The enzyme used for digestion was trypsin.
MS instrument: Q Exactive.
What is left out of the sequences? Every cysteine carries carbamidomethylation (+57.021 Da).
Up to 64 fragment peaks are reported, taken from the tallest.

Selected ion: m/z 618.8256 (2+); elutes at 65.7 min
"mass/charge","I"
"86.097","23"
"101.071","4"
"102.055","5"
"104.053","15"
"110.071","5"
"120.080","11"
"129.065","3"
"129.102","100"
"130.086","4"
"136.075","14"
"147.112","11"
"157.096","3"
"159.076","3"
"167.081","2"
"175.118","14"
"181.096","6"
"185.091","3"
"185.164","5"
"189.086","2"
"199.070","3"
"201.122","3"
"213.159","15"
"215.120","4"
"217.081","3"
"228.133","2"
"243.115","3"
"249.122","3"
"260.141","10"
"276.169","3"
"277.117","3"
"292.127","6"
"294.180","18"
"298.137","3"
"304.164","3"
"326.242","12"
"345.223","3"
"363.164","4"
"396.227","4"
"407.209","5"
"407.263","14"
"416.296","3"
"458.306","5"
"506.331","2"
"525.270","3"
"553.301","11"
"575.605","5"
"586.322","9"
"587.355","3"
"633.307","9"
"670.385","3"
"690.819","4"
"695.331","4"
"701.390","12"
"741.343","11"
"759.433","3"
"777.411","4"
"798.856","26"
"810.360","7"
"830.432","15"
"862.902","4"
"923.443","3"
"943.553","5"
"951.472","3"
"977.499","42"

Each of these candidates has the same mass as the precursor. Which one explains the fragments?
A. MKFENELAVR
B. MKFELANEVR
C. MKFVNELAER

A, which is MKFENELAVR. Matched ions (b and y): 10 for A, 7 for B and 7 for C.

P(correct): 99%
Identified fragments: 86.097 imm L/I | 102.055 imm E | 104.053 imm M | 120.080 imm F | 175.118 y1 | 243.115 b2-NH3 | 260.141 b2 | 294.180 y5^2+ | 345.223 y3 | 407.209 b3 | 458.306 y4 | 553.301 y9^2+ | 701.390 y6 | 830.432 y7 | 977.499 y8